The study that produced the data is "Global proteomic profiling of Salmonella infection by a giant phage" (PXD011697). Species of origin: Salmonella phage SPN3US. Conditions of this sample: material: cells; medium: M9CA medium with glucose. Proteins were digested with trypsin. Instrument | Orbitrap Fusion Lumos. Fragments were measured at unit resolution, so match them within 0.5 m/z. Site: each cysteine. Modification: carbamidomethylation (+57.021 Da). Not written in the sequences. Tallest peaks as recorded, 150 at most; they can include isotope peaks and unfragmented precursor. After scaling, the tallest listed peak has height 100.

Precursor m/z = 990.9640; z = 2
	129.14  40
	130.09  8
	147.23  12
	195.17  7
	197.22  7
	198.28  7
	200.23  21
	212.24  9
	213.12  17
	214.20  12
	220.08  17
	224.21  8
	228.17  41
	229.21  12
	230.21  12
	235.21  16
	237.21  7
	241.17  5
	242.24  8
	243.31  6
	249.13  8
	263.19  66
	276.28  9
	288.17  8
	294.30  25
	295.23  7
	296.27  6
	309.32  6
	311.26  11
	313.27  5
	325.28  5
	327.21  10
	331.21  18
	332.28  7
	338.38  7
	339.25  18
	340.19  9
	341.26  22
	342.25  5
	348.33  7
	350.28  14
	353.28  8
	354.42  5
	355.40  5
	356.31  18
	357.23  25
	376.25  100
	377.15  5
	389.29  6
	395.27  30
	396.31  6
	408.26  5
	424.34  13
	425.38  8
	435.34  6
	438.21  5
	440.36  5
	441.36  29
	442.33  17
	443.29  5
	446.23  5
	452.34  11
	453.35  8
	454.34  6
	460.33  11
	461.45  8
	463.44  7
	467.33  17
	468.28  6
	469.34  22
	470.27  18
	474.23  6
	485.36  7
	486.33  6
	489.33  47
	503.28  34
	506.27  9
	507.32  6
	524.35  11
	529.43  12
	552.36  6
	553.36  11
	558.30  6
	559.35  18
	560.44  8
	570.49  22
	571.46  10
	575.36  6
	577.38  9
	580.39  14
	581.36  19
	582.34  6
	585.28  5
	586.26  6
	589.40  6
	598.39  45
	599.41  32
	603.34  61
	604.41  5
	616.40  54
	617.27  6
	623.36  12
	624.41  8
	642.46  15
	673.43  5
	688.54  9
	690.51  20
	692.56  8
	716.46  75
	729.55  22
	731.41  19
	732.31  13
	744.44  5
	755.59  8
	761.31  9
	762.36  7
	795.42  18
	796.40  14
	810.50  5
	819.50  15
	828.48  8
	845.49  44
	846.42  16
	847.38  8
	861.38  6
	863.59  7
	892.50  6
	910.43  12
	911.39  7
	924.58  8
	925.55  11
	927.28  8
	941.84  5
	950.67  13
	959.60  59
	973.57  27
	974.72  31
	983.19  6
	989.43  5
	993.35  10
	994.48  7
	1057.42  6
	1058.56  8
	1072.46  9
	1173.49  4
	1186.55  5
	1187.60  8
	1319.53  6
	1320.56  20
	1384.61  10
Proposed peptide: KLNIEPNDFN(deam)GDVETM(ox)K (confidence 0.85); or something unlisted (confidence 0.15)
Chemical formula: C84H133N21O32S | Backbone bonds with an ion: 12 of 16 | Protein match: Uncharacterized protein (SPN3US_0029, G5DEC2) | Protein's organism: Salmonella phage | Observed mass: 1979.913 Da | Residues whose order the peaks leave open: K1-L2, P6-D8, G11-D12
Fragment ions: {"129.14": "y1-H2O", "147.23": "y1", "224.21": "b2-H2O", "242.24": "b2", "294.30": "y2", "338.38": "b3-H2O", "339.25": "b3-NH3", "356.31": "b3", "395.27": "y3", "396.31": "y3 13C", "441.36": "a4", "452.34": "b4-NH3", "469.34": "b4", "506.27": "y4-H2O", "524.35": "y4", "529.43": "y9²⁺", "570.49": "a5", "580.39": "b5-H2O", "581.36": "b5-NH3", "582.34": "b5-NH3 13C", "598.39": "b5", "623.36": "y5", "795.42": "y7", "892.50": "y8-H2O", "910.43": "y8", "911.39": "y8 13C", "924.58": "b8", "1057.42": "y9", "1186.55": "b10"}